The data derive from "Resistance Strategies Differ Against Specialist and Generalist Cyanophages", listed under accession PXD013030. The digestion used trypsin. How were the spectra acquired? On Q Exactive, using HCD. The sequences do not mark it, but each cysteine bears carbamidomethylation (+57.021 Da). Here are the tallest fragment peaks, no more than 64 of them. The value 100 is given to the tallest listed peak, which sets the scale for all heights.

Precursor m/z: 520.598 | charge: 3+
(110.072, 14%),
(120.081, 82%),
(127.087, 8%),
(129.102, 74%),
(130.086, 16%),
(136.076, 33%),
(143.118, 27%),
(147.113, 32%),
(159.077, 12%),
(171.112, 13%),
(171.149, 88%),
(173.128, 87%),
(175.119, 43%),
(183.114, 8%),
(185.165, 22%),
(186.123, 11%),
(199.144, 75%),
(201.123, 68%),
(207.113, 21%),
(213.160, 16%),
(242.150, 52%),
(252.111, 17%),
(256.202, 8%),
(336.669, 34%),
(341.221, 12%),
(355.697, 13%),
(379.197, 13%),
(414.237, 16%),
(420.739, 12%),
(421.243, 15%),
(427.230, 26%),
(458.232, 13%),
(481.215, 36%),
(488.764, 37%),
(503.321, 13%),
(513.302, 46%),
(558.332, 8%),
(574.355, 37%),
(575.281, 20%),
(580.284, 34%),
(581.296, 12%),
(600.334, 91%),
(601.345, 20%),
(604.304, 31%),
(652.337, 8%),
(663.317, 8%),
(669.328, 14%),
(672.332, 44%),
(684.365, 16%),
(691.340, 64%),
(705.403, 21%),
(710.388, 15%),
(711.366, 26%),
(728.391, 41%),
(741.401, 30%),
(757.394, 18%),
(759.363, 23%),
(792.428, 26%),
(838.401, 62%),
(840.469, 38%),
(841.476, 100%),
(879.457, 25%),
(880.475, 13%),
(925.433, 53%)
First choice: NHGTAVTSSMADKLK (probable, 90%)
Formula: C64H110N20O23S
Share of listed intensity explained: 18%
Residues whose order the peaks leave open: N1-H2, G3-A5, D12-L14
Ions assigned: 147.113 (y1), 503.321 (y4), 574.355 (y5), 705.403 (y6), 792.428 (y7), 879.457 (y8), 252.111 (b2), 481.215 (b5), 580.284 (b6), 129.102 (y1-H2O), 130.086 (y1-NH3), 663.317 (b7-H2O), 110.072 (immonium H)